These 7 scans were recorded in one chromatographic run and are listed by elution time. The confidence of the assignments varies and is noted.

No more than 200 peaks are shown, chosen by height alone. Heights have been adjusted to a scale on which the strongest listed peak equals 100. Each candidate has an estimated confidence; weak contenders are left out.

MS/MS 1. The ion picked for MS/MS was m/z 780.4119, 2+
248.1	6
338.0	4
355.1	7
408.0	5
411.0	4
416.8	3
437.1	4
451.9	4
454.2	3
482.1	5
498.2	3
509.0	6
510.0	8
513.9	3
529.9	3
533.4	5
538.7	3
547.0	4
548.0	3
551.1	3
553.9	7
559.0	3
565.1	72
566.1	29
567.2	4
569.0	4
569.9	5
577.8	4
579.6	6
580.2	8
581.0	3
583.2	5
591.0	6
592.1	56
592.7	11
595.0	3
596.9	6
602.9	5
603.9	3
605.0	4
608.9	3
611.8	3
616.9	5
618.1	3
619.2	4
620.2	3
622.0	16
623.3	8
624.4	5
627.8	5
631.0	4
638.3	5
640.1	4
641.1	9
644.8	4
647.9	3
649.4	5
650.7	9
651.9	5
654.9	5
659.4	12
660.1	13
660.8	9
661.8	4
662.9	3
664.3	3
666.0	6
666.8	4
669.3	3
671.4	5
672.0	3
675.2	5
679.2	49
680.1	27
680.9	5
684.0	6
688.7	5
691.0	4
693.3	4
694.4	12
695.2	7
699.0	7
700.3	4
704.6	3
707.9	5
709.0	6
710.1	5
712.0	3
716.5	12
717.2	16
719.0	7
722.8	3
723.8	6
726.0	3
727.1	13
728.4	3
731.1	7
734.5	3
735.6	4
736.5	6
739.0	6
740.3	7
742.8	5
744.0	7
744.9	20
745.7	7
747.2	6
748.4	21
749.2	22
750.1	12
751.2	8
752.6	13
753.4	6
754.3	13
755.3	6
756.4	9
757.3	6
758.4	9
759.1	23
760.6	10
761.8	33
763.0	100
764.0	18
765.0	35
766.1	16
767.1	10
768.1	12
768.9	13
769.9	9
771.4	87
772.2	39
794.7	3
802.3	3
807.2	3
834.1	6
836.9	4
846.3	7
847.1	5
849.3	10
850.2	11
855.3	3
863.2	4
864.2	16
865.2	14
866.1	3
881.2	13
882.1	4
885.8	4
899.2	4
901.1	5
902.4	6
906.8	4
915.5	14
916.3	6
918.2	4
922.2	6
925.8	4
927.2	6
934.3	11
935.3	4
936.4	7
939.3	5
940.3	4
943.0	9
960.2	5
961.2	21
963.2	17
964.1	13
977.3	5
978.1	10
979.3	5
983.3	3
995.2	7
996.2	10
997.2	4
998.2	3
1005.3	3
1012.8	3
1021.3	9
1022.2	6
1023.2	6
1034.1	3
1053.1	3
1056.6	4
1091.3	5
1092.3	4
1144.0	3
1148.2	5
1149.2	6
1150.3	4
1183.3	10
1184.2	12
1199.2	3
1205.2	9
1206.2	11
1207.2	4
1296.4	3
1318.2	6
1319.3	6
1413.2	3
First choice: QLLGGGANAVNPGYTK
Assignment confidence: 99%
Calculated mass: 1558.8104 Da; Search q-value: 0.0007; Measured neutral mass: 1558.809 Da
Peak labels: 248.1 -> y2 | 338.0 -> b3-NH3 | 355.1 -> b3 | 411.0 -> y3 | 565.1 -> y5 | 566.1 -> y5+i | 580.2 -> b7-NH3 | 679.2 -> y6 | 680.1 -> y6+i | 716.5 -> y15^2 | 771.4 -> parent-H2O^2 | 849.3 -> y8 | 881.2 -> b10 | 882.1 -> b10+i | 963.2 -> y9 | 964.1 -> y9+i | 1205.2 -> y13

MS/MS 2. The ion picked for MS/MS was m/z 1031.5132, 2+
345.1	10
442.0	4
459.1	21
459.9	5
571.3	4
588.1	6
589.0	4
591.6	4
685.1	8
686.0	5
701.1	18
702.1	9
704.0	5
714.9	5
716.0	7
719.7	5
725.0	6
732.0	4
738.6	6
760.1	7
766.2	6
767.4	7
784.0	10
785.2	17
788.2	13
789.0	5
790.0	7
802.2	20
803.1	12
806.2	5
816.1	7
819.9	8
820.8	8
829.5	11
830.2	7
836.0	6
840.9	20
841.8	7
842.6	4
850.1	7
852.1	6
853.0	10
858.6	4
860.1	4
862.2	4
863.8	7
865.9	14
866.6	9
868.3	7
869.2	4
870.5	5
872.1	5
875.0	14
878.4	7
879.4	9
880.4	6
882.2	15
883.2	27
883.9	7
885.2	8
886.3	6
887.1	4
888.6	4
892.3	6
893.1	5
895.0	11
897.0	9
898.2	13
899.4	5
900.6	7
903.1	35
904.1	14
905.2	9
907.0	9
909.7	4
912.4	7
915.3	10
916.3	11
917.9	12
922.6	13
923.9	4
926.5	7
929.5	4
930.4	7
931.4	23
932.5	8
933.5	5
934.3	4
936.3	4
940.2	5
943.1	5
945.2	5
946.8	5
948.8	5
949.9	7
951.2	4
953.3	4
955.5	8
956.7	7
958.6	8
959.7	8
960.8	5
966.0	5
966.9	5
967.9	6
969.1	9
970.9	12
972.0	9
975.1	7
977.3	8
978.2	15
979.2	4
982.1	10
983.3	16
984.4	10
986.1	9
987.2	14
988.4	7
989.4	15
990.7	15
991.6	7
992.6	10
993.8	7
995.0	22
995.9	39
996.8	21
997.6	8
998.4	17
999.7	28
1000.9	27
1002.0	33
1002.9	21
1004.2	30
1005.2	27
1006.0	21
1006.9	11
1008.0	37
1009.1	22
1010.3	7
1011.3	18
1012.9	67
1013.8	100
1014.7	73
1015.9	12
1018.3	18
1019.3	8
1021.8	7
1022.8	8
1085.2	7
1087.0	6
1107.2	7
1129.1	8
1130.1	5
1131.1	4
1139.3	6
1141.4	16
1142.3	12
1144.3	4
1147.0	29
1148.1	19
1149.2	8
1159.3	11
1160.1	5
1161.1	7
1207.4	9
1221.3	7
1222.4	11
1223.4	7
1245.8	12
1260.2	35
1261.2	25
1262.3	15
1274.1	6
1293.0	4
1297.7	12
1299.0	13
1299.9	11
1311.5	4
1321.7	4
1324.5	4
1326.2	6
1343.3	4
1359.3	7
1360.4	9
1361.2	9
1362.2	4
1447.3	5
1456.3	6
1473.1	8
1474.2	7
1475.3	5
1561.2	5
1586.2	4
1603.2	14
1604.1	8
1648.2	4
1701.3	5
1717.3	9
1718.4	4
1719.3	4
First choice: TVLTSSNVLDEN[+0.9840]SLENPTK
Assignment confidence: 95%
Calculated mass: 2061.0114 Da; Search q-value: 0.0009; Measured neutral mass: 2061.012 Da
Peak labels: 345.1 -> y3 | 442.0 -> y4-NH3 | 459.1 -> y4 | 459.9 -> y4+i | 588.1 -> y5 | 685.1 -> b7-H2O | 701.1 -> y6 | 702.1 -> y6+i | 785.2 -> b8-NH3 | 788.2 -> y7 | 789.0 -> y7+i | 802.2 -> b8 | 803.1 -> b8+i | 885.2 -> y8-H2O | 898.2 -> b9-NH3 | 903.1 -> y8 | 904.1 -> y8+i | 915.3 -> b9 | 931.4 -> y17^2 | 1141.4 -> b11-H2O | 1159.3 -> b11 | 1160.1 -> b11+i | 1260.2 -> y11 | 1261.2 -> y11+i | 1343.3 -> b13-H2O

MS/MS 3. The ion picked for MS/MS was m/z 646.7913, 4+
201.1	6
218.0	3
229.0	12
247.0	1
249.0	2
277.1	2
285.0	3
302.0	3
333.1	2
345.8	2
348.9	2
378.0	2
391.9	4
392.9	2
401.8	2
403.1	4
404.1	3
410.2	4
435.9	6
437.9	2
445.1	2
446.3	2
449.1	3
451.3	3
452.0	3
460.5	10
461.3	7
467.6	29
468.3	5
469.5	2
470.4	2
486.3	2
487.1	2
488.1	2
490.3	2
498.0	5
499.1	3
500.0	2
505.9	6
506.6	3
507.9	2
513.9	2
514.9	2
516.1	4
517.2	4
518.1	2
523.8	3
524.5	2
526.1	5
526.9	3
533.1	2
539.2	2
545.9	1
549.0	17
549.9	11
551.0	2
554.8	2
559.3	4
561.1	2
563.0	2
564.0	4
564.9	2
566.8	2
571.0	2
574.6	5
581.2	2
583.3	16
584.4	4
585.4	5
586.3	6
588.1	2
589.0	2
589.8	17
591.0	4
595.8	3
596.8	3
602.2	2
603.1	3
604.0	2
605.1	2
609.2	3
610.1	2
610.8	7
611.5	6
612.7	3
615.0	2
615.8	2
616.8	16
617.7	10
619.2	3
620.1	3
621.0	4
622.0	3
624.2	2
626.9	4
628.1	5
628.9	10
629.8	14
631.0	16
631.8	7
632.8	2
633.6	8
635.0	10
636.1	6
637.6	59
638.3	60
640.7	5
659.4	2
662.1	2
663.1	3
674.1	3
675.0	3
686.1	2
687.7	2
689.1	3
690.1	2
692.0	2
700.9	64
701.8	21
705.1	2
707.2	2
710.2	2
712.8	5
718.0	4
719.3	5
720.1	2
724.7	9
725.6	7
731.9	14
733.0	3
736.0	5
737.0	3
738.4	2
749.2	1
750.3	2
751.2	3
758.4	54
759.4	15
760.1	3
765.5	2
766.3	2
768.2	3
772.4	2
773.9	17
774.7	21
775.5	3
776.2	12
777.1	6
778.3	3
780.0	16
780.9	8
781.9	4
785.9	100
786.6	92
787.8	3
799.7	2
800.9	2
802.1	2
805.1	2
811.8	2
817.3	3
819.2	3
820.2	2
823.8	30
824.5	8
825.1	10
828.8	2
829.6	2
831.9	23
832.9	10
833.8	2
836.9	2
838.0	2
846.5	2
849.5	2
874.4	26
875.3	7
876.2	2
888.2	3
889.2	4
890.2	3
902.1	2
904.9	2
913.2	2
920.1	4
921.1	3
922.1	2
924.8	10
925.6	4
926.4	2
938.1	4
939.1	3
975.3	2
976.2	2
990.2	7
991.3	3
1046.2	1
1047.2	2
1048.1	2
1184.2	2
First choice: VEYGDATTTMDPADAHSISHYFR
Assignment confidence: 99%
Calculated mass: 2583.1336 Da; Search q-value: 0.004; Measured neutral mass: 2583.136 Da
Peak labels: 229.0 -> b2 | 467.6 -> y12^3 | 616.8 -> y10^2 | 700.9 -> y12^2 or b20^3 | 731.9 -> y20^3 | 758.4 -> y13^2 | 823.8 -> y14^2 | 874.4 -> y15^2 | 924.8 -> y16^2

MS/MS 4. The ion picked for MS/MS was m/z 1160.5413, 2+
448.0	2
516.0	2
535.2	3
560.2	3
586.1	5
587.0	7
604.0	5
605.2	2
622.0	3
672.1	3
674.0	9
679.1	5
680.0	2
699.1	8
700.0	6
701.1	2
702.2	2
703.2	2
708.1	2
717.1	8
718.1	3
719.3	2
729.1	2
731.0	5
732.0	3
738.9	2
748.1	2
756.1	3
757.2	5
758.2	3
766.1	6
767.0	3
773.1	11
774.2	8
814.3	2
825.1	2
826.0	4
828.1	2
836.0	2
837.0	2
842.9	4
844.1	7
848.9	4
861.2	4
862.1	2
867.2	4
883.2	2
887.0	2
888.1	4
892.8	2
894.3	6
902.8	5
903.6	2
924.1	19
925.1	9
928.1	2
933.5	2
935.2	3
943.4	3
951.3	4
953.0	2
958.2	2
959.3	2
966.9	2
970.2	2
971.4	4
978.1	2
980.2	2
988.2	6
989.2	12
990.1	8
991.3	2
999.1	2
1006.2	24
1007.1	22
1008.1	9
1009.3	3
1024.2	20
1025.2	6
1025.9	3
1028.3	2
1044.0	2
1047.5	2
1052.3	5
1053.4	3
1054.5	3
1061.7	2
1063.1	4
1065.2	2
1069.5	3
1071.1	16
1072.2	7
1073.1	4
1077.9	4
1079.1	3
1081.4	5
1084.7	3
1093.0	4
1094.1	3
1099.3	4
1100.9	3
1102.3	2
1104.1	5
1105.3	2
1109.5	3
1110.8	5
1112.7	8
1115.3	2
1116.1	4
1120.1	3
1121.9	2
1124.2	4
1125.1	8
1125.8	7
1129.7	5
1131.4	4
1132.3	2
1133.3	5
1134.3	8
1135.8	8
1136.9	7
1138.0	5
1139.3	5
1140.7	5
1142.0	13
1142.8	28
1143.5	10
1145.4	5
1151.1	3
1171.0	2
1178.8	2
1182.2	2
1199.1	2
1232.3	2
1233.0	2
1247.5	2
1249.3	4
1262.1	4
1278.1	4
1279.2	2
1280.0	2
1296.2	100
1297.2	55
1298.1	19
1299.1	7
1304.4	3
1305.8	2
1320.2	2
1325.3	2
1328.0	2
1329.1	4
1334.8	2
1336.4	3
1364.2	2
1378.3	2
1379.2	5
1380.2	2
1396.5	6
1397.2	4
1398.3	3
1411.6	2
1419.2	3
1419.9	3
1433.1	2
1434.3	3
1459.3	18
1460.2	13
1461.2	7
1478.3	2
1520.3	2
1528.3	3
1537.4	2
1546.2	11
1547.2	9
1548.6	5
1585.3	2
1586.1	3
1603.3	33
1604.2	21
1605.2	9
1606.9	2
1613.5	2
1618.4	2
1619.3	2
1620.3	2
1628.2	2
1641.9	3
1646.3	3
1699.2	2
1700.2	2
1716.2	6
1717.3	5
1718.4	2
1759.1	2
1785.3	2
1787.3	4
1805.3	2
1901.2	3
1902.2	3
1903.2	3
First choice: not identified
Measured neutral mass: 2319.068 Da

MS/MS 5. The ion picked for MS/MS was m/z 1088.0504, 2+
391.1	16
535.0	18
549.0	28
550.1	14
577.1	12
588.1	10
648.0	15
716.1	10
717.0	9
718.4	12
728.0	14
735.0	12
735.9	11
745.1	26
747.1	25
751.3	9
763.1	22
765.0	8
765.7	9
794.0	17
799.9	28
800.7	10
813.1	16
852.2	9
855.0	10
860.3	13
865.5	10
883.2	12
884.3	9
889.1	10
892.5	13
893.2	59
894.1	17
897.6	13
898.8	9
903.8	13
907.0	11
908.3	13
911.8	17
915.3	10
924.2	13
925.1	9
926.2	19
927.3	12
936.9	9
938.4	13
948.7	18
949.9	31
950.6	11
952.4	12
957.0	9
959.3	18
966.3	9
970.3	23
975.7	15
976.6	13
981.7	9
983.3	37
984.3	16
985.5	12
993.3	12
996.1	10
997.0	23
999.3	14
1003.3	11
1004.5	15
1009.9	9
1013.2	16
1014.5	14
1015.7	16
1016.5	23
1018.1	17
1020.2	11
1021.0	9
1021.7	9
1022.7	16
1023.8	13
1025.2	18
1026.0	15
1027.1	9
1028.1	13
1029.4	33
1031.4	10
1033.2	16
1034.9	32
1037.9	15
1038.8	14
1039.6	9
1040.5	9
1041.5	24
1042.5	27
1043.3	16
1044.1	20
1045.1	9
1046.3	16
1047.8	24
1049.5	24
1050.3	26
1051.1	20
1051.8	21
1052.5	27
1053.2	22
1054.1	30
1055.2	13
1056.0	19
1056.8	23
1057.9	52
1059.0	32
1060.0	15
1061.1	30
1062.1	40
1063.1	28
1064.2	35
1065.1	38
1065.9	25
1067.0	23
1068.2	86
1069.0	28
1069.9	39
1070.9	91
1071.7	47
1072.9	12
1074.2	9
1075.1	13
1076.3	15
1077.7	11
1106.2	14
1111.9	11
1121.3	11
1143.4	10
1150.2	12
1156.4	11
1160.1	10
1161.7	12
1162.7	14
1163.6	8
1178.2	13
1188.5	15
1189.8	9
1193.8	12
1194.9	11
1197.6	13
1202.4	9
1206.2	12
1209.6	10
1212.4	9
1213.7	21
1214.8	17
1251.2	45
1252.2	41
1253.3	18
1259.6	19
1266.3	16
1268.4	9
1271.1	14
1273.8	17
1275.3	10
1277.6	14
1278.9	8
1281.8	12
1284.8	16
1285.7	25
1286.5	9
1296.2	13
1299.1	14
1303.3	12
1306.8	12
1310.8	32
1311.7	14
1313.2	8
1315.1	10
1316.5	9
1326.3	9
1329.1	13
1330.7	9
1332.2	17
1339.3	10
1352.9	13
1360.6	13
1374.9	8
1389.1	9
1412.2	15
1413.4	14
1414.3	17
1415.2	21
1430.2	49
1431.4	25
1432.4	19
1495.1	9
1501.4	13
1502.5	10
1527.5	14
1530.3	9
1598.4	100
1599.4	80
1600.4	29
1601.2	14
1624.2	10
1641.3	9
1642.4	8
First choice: IYNWPAPQVDMIVITDGSR
Assignment confidence: 95%
Calculated mass: 2174.0830 Da; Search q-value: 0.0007; Measured neutral mass: 2174.086 Da
Peak labels: 535.0 -> y5 | 577.1 -> b4 | 648.0 -> y6 | 728.0 -> b6-NH3 | 745.1 -> b6 | 747.1 -> y7 | 860.3 -> y8 | 893.2 -> y16^2 | 949.9 -> y17^2 | 1106.2 -> y10 | 1430.2 -> y13 | 1431.4 -> y13+i | 1501.4 -> y14 | 1502.5 -> y14+i | 1527.5 -> b13 | 1598.4 -> y15 | 1599.4 -> y15+i

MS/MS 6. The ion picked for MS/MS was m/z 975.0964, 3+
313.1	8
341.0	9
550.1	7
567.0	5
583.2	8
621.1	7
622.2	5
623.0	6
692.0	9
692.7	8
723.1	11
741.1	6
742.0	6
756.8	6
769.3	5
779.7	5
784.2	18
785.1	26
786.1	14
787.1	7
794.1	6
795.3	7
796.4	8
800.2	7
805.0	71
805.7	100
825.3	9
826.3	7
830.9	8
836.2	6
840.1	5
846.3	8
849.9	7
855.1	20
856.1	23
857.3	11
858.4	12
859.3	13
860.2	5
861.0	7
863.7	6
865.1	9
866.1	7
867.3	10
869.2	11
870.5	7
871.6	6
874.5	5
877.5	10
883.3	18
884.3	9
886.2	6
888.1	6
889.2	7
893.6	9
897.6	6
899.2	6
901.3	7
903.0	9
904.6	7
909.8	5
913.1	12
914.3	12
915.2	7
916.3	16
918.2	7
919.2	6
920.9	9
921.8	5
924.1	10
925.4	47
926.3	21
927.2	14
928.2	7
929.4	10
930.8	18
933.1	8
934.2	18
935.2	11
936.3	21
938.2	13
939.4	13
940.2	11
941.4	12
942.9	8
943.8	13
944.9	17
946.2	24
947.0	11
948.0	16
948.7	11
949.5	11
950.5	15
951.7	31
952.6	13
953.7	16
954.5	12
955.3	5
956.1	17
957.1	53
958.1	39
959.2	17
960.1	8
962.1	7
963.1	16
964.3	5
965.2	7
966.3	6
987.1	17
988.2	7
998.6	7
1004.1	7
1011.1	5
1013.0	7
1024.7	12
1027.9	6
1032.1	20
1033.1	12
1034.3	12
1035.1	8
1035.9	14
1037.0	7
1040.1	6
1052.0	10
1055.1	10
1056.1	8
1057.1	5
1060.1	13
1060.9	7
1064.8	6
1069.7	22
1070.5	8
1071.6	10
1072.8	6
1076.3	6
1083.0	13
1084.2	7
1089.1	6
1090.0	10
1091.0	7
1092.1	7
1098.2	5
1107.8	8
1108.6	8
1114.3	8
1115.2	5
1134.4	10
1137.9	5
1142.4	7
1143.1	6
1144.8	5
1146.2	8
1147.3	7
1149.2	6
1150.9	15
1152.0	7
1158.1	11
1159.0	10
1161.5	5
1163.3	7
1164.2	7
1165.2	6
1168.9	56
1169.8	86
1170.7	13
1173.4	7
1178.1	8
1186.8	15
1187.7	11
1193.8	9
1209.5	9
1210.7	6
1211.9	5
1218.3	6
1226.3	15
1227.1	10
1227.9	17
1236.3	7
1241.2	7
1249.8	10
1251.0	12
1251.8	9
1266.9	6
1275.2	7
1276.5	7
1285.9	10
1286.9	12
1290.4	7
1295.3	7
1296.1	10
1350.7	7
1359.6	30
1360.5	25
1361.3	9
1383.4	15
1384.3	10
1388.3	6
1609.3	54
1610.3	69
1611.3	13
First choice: DQGHC[+57.0215]GSC[+57.0215]WTFSTTGALEAAYAQAFGK with an M+2 precursor
Assignment confidence: 90%
Calculated mass: 2920.2545 Da; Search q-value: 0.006; Measured neutral mass: 2922.267 Da (M+2 peak)
Peak labels: 550.1 -> y5 | 621.1 -> y6 | 784.2 -> y7 | 1150.9 -> b21^2 | 1285.9 -> b24^2 | 1359.6 -> b25^2

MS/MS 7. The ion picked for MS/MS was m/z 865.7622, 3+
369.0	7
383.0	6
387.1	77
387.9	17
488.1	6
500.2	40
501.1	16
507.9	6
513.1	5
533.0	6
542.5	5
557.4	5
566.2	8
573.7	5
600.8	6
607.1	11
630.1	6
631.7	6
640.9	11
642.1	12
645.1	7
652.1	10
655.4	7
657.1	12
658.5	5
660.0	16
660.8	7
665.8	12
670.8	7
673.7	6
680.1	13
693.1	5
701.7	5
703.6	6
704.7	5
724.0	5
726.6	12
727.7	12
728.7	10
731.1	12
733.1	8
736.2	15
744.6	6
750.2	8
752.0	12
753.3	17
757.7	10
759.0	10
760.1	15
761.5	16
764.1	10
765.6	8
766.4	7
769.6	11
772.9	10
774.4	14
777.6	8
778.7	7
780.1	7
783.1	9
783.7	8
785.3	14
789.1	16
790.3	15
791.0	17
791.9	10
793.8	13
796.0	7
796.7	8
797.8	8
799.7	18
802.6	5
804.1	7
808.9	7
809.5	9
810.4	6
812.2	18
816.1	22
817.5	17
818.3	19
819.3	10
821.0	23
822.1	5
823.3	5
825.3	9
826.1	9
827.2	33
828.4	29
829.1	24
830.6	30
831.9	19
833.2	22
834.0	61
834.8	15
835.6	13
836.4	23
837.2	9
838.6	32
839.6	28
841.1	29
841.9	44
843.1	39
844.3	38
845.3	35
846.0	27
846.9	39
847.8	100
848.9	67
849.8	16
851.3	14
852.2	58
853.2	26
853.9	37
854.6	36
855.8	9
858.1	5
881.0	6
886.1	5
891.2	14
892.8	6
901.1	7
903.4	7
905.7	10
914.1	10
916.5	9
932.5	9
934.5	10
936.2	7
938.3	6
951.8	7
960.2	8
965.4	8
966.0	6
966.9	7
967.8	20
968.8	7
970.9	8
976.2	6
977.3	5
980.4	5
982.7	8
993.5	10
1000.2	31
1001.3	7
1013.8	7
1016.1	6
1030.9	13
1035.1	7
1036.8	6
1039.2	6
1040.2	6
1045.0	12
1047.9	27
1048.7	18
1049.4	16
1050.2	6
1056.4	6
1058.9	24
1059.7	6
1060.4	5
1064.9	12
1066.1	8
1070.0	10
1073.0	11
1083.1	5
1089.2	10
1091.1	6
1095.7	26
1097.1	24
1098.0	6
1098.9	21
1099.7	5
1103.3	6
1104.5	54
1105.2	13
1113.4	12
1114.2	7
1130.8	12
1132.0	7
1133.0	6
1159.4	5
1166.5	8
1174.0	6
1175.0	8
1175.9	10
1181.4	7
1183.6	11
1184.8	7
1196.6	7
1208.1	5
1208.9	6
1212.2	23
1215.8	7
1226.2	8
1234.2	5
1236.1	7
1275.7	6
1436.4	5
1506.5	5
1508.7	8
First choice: VFSPEAGAAAVIVFFGANDAC[+57.0215]LPDR with an M+1 precursor
Assignment confidence: 98%
Calculated mass: 2593.2635 Da; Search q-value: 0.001; Measured neutral mass: 2594.265 Da (M+1 peak)
Peak labels: 387.1 -> y3 | 387.9 -> y3+i | 500.2 -> y4 | 501.1 -> y4+i | 731.1 -> y6 | 812.2 -> b9-H2O | 847.8 -> y15^2 | 932.5 -> b19^2 | 960.2 -> y8 | 967.8 -> b20^2 | 982.7 -> y19^2 | 1000.2 -> b11 | 1001.3 -> b11+i | 1047.9 -> b21^2 | 1104.5 -> b22^2 | 1113.4 -> b12 | 1114.2 -> b12+i

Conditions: Digestion: trypsin. Which fragmentation method? CID. Expect fragment mass errors of up to 0.5 m/z.